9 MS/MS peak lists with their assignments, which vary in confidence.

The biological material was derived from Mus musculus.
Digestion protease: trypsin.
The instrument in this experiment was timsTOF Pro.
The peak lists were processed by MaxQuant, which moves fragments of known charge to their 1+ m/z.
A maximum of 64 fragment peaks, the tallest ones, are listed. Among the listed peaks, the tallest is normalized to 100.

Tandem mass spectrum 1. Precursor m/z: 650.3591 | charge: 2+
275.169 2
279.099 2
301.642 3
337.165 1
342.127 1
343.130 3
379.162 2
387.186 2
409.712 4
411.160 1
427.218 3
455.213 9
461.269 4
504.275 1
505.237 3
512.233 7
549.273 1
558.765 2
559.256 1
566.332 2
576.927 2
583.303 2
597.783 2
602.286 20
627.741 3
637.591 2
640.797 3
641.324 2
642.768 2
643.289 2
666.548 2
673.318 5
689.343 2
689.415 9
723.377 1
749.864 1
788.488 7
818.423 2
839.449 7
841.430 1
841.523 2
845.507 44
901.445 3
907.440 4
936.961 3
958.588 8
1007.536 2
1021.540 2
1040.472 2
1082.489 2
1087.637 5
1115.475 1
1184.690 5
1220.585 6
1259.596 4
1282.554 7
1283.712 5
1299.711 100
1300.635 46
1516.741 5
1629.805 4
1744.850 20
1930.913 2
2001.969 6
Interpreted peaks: y2 275.169, y5 689.415, y6 845.507, y7 958.588, y8 1087.637, y9 1184.690, b3 342.127, b4 455.213, b8-H2O 1007.536, b8-H2O++ 504.275, a4 427.218, parent 1299.711
Likeliest peptide: DPELRSK(hib)LQK
Probability correct: 85%
Alternatives: anything else - 15%
Calculated mass: 1298.7194 Da
Precursor mass error: -12.1 ppm
Share of listed intensity explained: 46%
Protein match: Sepiapterin reductase (Spr, Q64105)

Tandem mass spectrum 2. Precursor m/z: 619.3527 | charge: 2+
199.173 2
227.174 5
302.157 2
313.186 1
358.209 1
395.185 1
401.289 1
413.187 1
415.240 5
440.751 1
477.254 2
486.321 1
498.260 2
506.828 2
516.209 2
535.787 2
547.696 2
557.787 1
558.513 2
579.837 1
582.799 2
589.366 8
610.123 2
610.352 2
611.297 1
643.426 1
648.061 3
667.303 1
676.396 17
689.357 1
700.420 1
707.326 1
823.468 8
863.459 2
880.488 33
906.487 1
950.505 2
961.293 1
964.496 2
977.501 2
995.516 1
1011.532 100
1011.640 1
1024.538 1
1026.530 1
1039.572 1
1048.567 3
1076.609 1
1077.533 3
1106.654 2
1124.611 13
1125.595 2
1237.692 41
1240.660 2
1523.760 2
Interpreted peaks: y4 589.366, y5 676.396, y6 823.468, y7 880.488, y7++ 440.751, y8 1011.532, y9 1124.611, b2 227.174, b3 358.209, b4 415.240, b7 863.459, b8 950.505, parent-H2O++ 610.352, parent 1237.692
Likeliest peptide: IIMGFSK(hib)SLR
Probability correct: 85%
Alternatives: anything else - 15%
Calculated mass: 1236.6900 Da
Precursor mass error: +0.7 ppm
Share of listed intensity explained: 78%
Protein match: Very-long-chain 3-oxoacyl-CoA reductase (Hsd17b12, O70503)

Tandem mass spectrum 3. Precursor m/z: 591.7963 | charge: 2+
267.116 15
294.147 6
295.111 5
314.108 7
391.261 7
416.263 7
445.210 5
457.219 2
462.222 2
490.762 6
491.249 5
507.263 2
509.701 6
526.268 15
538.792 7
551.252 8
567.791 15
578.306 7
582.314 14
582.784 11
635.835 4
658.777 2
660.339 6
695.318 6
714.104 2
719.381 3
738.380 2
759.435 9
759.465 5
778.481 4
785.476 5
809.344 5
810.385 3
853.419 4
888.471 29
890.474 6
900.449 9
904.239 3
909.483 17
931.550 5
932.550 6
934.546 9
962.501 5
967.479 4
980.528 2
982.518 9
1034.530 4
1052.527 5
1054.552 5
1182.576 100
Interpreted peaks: y3 416.263, y5 759.435, y6 888.471, y7++ 526.268, b2 295.111, y7-NH3 1034.530, a2 267.116, parent-H2O++ 582.784, parent 1182.576
Likeliest peptide: MYEK(hib)EQLR
Probability correct: 85%
Alternatives: anything else - 15%
Calculated mass: 1181.5751 Da
Precursor mass error: +2.5 ppm
Share of listed intensity explained: 46%
Protein match: Symplekin (Sympk, Q80X82)

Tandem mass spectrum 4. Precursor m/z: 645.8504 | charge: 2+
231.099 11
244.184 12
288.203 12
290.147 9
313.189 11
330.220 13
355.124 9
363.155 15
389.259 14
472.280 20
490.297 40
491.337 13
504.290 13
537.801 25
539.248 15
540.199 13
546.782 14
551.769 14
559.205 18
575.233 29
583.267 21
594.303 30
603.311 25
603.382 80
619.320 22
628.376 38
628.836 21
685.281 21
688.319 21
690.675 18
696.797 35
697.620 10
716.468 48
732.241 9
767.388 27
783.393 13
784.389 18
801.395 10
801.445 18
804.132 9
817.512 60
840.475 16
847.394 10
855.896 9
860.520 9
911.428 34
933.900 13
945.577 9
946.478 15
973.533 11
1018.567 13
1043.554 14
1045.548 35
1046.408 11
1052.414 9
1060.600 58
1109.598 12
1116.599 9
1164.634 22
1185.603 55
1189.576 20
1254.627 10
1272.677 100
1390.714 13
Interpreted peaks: y3 490.297, y4 603.382, y5 716.468, y6 817.512, y7 945.577, y8 1060.600, b2 231.099, b5 575.233, b6 688.319, b7 801.395, b9 1116.599, y3-H2O 472.280, y8-NH3 1043.554, b7-H2O 783.393
Likeliest peptide: TEDQTLITK(hib)R
Probability correct: 90%
Calculated mass: 1289.6827 Da
Precursor mass error: +2.8 ppm
Share of listed intensity explained: 31%
Protein match: Cleavage stimulation factor subunit 3 (Cstf3, Q99LI7)

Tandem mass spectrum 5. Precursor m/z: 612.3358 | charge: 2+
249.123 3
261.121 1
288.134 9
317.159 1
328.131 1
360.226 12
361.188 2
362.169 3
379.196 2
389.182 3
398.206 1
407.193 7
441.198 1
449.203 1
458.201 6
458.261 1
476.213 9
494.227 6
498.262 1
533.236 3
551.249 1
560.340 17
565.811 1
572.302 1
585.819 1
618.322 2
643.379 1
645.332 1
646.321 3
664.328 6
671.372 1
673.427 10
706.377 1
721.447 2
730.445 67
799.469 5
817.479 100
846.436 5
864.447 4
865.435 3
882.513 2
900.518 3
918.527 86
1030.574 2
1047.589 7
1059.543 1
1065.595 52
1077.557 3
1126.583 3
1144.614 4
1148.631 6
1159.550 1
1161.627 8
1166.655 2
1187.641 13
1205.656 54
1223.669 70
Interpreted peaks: y4 360.226, y5 560.340, y6 673.427, y7 730.445, y8 817.479, y9 918.527, y10 1065.595, y11 1166.655, b4 407.193, b5 494.227, b6 551.249, b7 664.328, b8 864.447, b11 1077.557, y8-H2O 799.469, y9-H2O 900.518, y10-H2O 1047.589, y11-H2O 1148.631, b3-H2O 288.134, b4-H2O 389.182, b5-H2O 476.213, b6-H2O 533.236, b7-H2O 646.321, b8-H2O 846.436, b11-H2O 1059.543, a4 379.196, parent 1223.669, internal-TF 249.123, internal-SGLK(lac) 458.261
Likeliest peptide: GTFTSGLK(lac)GGVK
Probability correct: 90%
Calculated mass: 1222.6558 Da
Precursor mass error: +1.1 ppm
Share of listed intensity explained: 81%
Protein match: Succinate--CoA ligase [ADP-forming] subunit beta, mitochondrial (Sucla2, Q9Z2I9)

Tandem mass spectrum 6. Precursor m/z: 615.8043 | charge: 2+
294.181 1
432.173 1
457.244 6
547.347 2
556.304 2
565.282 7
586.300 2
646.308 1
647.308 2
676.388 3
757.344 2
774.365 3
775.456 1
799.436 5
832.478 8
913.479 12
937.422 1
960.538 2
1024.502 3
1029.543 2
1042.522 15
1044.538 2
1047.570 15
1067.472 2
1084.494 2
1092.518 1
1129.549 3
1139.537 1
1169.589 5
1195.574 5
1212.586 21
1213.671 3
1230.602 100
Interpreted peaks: y2 294.181, y3 457.244, y5 799.436, y6 913.479, y7 1042.522, y8 1129.549, y8++ 565.282, b4 432.173, b5 646.308, b6 774.365, b7 937.422, b8 1084.494, y7-H2O 1024.502, b6-NH3 757.344, b8-NH3 1067.472, parent 1230.602
Likeliest peptide: TSENK(hib)QYFK
Probability correct: 85%
Alternatives: anything else - 15%
Calculated mass: 1229.5928 Da
Precursor mass error: +1.0 ppm
Share of listed intensity explained: 69%

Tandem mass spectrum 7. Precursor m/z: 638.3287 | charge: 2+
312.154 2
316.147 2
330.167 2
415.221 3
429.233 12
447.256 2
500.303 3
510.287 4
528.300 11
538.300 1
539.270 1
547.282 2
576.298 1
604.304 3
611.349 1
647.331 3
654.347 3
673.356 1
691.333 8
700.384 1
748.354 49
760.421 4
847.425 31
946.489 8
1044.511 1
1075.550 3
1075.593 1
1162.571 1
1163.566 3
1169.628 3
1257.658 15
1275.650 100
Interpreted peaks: y4 547.282, y5 604.304, y6 691.333, y7 748.354, y8 847.425, y9 946.489, y11 1162.571, b3 330.167, b4 429.233, b5 528.300, b10 1044.511, b3-H2O 312.154, b5-H2O 510.287, b7-H2O 654.347, a5 500.303, parent 1275.650, internal-K(lac)D 316.147, internal-SEVV 415.221
Likeliest peptide: LSEVVGSGK(lac)DGR
Probability correct: 90%
Calculated mass: 1274.6466 Da
Precursor mass error: -3.0 ppm
Share of listed intensity explained: 86%
Protein match: Lipoamide acyltransferase component of branched-chain alpha-keto acid dehydrogenase complex, mitochondrial (Dbt, P53395)

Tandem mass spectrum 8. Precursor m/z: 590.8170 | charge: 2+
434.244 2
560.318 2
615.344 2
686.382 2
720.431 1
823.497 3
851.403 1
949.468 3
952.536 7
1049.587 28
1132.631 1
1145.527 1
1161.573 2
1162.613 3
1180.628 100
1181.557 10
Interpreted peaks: y6 823.497, y7 952.536, y8 1049.587, parent 1180.628
Likeliest peptide: MPETK(hib)TIFK
Probability correct: 25%
Alternatives: MPETKTIFK(hib) - 10%; anything else - 65%
These differ only in where the modification sits.

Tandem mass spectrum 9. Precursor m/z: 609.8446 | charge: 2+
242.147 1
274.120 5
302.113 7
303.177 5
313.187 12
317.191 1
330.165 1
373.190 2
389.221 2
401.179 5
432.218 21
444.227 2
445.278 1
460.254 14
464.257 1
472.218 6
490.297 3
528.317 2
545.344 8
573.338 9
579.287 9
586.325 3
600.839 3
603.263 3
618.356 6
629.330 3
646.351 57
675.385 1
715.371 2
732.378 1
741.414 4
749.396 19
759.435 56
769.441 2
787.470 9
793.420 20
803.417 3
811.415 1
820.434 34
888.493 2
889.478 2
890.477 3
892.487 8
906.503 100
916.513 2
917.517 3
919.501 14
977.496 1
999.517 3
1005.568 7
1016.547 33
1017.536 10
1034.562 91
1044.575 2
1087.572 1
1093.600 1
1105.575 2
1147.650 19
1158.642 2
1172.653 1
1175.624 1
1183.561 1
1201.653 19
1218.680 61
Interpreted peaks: y2 303.177, y3 432.218, y4 646.351, y5 759.435, y6 906.503, y7 1034.562, y8 1147.650, b3 313.187, b4 460.254, b5 573.338, b6 787.470, b7 916.513, b8 1044.575, y4-NH3 629.330, y6-H2O 888.493, y6-NH3 889.478, y7-H2O 1016.547, y7-NH3 1017.536, a5 545.344, parent-H2O++ 600.839, parent 1218.680
Likeliest peptide: ALQFLK(hib)EQR
Probability correct: 90%
Calculated mass: 1217.6768 Da
Precursor mass error: -1.8 ppm
Share of listed intensity explained: 71%